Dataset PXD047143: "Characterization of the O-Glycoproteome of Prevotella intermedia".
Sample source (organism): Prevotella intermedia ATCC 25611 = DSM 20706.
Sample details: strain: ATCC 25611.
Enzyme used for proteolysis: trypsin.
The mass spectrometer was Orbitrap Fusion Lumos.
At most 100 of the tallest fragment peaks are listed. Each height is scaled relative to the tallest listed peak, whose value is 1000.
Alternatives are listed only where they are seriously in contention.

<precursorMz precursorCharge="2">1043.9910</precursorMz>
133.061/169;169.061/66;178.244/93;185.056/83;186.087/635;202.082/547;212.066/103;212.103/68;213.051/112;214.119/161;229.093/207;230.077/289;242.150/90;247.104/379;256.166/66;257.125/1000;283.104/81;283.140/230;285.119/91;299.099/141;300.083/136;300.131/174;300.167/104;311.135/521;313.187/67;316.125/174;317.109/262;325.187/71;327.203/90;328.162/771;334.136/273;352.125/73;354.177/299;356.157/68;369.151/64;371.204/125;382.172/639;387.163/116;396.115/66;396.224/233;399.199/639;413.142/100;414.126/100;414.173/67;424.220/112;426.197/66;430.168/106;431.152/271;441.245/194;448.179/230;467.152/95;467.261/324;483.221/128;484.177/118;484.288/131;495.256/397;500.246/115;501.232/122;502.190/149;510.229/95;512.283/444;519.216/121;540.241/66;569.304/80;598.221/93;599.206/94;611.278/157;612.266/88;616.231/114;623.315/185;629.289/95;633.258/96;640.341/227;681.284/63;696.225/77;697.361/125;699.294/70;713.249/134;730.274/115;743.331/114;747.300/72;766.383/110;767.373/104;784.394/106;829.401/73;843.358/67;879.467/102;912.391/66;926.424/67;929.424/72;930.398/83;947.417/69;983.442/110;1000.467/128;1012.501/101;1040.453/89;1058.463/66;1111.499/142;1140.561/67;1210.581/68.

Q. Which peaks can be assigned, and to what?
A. 133.06: y1, 247.10: y2, 334.14: y3, 448.18: y4, 519.22: y5, 633.26: y6, 747.30: y7, 947.42: y9, 186.09: b2, 257.13: b3, 328.16: b4, 399.20: b5, 512.28: b6, 640.34: b7, 697.36: b8, 784.39: b9, 1012.50: b11, 1140.56: b12, 229.09: y2-H2O, 230.08: y2-NH3, 316.13: y3-H2O, 317.11: y3-NH3, 430.17: y4-H2O, 431.15: y4-NH3, 502.19: y5-NH3, 616.23: y6-NH3, 730.27: y7-NH3, 843.36: y8-NH3, 930.40: y9-NH3, 169.06: b2-NH3, 311.14: b4-NH3, 382.17: b5-NH3, 495.26: b6-NH3, 623.32: b7-NH3, 766.38: b9-H2O, 767.37: b9-NH3, 879.47: b10-H2O, 300.17: a4, 371.20: a5, 484.29: a6, 202.08: NS internal, 214.12: AAA internal, 242.15: LQ internal, 256.17: AAL internal, 300.13: NNA internal, 313.19: ALQ internal, 327.20: AAAL internal, 387.16: NANS internal, 414.17: NNAN internal

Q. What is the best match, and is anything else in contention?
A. ANAAALQGSLDQSLNNANSNN
Confidence: 98%

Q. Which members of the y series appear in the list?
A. y1, y2, y3, y4, y5, y6, y7 and y9.